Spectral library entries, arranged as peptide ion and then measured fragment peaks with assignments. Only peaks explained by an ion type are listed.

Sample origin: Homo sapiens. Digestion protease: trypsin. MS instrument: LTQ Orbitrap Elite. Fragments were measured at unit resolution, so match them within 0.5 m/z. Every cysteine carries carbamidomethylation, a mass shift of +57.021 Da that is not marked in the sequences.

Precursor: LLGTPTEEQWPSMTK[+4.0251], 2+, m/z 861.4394
357.28 38 (a(4)+)
385.25 110 (b(4)+)
386.33 14 (b(4)+ M+1)
549.35 45 (y(5)-H2O+)
550.25 21 (y(5)-H2O+ M+1)
566.40 82 (b(6)-NH3+)
567.38 527 (y(5)+)
568.47 109 (y(5)+ M+1)
669.54 876 (y(11)++)
720.06 76 (y(12)++)
739.58 436 (y(13)-H2O++)
748.46 126 (y(13)++)
753.47 204 (y(6)+)
754.37 62 (y(6)+ M+1)
805.02 61 (y(14)++)
823.44 55 (b(8)-H2O+)
852.68 159 (prec-H2O++)
881.53 54 (y(7)+)
951.48 48 (b(9)-H2O+)
969.63 40 (b(9)+)
1010.57 110 (y(8)+)
1011.57 35 (y(8)+ M+1)
1137.66 306 (b(10)-H2O+)
1139.61 84 (y(9)+)
1140.70 38 (y(9)+ M+1)
1155.61 144 (b(10)+)
1240.77 56 (y(10)+)
1241.75 24 (y(10)+ M+1)
1319.80 34 (y(11)-H2O+)
1337.74 999 (y(11)+)
1338.72 591 (y(11)+ M+1)
1339.71 33 (b(12)+)
1478.71 29 (y(13)-NH3+)
1495.73 115 (y(13)+)
1496.58 34 (y(13)+ M+1)
Assignment confidence: 0.99

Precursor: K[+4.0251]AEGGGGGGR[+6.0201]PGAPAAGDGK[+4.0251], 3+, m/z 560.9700
208.02 120 (y(2)+)
419.45 166 (b(10)++)
450.97 35 (y(5)+)
619.31 76 (y(7)+)
646.33 76 (y(16)++)
675.16 409 (b(9)+ or y(17)++)
737.71 813 (b(18)++)
739.63 498 (y(18)++)
765.91 127 (b(19)++ or y(19)-H2O++)
775.14 999 (y(19)++)
Assignment confidence: 0.99

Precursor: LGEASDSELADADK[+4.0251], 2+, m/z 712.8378
248.22 22 (y(2)-H2O+)
266.26 39 (y(2)+)
272.25 24 (a(3)+)
337.15 101 (y(3)+)
371.26 121 (b(4)+)
440.28 57 (b(5)-H2O+)
452.25 231 (y(4)+)
453.43 59 (y(4)+ M+1)
523.29 285 (y(5)+)
524.21 64 (y(5)+ M+1)
636.41 219 (y(6)+)
647.54 203 (y(13)-H2O++)
703.84 999 (prec-H2O++)
765.40 156 (y(7)+)
771.33 90 (b(8)-H2O+)
789.24 80 (b(8)+)
852.47 281 (y(8)+)
853.43 116 (y(8)+ M+1)
884.45 81 (b(9)-H2O+)
902.60 100 (b(9)+)
967.50 350 (y(9)+)
968.56 146 (y(9)+ M+1)
973.49 118 (b(10)+)
1036.51 46 (y(10)-H2O+)
1054.53 582 (y(10)+)
1055.68 258 (y(10)+ M+1)
1107.50 60 (y(11)-H2O+)
1125.53 333 (y(11)+)
1126.59 154 (y(11)+ M+1)
1141.69 29 (b(12)-H2O+)
1159.60 28 (b(12)+)
1160.79 25 (b(12)+ M+1)
1274.49 53 (b(13)+)
1275.65 39 (b(13)+ M+1)
1311.66 61 (y(13)+)
1312.67 36 (y(13)+ M+1)
Assignment confidence: 0.99